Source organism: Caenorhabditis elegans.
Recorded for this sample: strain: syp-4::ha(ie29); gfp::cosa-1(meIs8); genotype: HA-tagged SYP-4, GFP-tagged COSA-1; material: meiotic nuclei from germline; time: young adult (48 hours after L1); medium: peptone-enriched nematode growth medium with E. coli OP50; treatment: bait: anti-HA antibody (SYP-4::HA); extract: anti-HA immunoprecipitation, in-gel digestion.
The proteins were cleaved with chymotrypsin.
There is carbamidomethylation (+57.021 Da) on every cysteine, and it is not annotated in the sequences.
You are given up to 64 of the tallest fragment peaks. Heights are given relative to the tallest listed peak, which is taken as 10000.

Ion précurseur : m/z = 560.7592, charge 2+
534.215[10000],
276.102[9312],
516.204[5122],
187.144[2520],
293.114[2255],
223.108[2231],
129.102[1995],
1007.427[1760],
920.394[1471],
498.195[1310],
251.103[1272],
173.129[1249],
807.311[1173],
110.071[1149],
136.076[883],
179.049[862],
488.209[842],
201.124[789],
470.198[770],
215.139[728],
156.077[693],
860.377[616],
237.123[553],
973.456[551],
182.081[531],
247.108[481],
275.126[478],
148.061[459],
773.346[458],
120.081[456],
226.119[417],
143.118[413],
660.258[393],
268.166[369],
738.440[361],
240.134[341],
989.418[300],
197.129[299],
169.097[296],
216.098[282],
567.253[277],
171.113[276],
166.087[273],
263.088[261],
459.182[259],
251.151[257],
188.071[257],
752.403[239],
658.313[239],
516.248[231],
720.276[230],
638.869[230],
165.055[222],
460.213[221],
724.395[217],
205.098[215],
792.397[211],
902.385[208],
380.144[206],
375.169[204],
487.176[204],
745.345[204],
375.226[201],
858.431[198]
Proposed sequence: LSISRADDDE, probable, 90%
Mods: none; Error: -0.5 ppm; Cleavages seen: 6 of 9; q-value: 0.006; Taxon: Caenorhabditis elegans; Measured neutral mass: 1119.504 Da
Assigned peaks: 148.061 -> y1; 173.129 -> a2; 201.124 -> b2; 263.088 -> y2; 720.276 -> y6; 807.311 -> y7; 858.431 -> b8; 902.385 -> y8-H2O; 920.394 -> y8; 973.456 -> b9; 989.418 -> y9-H2O; 1007.427 -> y9